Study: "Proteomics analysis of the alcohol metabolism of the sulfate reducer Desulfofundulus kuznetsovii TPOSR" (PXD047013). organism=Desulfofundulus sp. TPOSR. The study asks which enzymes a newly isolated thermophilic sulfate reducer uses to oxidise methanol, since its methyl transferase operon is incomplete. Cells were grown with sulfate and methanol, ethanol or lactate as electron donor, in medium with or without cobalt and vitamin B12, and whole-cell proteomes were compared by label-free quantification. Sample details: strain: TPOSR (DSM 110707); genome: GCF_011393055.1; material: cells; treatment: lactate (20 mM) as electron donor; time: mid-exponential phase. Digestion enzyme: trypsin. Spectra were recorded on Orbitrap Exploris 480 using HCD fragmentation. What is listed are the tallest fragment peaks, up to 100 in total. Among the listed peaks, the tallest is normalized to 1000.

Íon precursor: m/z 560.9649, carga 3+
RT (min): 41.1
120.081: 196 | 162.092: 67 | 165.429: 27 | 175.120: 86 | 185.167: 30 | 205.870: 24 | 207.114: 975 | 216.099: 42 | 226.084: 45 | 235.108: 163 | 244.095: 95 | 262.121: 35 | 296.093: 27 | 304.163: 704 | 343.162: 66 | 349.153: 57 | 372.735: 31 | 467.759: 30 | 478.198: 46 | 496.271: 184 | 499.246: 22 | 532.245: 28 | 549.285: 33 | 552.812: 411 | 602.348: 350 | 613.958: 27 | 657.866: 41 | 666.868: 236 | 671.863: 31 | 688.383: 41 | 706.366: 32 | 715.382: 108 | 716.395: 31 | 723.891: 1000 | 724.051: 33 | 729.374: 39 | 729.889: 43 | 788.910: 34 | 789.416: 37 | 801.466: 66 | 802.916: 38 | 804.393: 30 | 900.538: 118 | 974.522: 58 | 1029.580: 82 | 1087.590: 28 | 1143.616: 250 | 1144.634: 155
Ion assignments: 723.89 (y12++), 207.11 (a2), 304.16 (y2), 552.81 (y9++), 602.35 (y10++), 666.87 (y11++), 120.08 (imm. F), 496.27 (y8++), 235.11 (b2), 715.38 (y12-NH3++), 244.10 (int. NE), 175.12 (y1), 343.16 (int. NEV), 349.15 (b3), 478.20 (b4), 226.08 (int. NE-H2O), 216.10 (int. NE-CO), 657.87 (y11-H2O++), 789.42 (y13-NH3++ isotope), 262.12 (int. FN), 788.91 (y13-NH3++), 804.39 (y6-NH3), 467.76 (y7++), 1087.59 (y9-NH3)
Top hit: SFNEVLGLFRVDER (confident, 99%)
Chemical formula: C75H117N21O23
Mass error: +5.8 ppm
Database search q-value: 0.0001
Measured neutral mass: 1679.873 Da